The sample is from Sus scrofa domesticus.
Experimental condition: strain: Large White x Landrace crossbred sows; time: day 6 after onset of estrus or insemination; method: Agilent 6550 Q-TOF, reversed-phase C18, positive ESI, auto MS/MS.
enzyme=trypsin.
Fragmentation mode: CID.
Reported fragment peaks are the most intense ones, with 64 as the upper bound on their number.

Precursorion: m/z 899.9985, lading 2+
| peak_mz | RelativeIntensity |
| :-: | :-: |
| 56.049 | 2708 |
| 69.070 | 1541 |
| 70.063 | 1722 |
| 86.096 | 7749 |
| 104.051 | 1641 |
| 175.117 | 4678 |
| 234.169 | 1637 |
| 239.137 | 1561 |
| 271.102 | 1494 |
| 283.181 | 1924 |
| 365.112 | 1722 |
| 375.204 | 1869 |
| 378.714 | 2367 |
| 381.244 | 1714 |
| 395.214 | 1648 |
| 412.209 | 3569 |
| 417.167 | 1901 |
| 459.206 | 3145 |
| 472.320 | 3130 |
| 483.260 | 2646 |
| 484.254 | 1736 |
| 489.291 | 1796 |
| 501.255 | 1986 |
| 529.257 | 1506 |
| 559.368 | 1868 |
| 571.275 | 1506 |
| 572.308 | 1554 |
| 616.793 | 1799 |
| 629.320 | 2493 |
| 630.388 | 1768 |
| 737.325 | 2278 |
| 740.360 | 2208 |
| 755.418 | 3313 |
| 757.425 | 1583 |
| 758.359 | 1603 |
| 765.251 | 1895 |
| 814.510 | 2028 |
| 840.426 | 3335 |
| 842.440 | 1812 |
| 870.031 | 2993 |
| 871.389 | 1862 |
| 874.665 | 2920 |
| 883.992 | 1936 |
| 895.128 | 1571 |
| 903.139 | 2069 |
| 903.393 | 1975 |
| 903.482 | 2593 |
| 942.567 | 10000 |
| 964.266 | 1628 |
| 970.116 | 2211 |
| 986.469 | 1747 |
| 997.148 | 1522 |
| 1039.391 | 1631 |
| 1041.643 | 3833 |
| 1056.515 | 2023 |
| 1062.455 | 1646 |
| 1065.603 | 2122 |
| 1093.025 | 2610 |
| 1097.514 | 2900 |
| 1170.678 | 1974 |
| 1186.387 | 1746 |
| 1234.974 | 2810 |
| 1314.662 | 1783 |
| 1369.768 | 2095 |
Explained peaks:
* 86.096 = imm. L/I
* 175.117 = y1
* 412.209 = b5-H2O
* 472.320 = y4
* 483.260 = b6-H2O
* 501.255 = b6
* 629.320 = b7
* 630.388 = y6
* 740.360 = b8-H2O
* 758.359 = b8
* 814.510 = y8
* 942.567 = y10
* 1041.643 = y11
* 1056.515 = b12
* 1170.678 = y12
* 1369.768 = y14
Candidate sequences:
1. AGSLTAQEVGAALASLLAR (near certain, 99%)
Mods: none | Formula: C77H135N23O26 | Mass error: -6.9 ppm | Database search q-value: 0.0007 | Observed mass: 1797.982 Da | Order taken from the database: A1-T5, G10-A11, A14-S15, L16-A18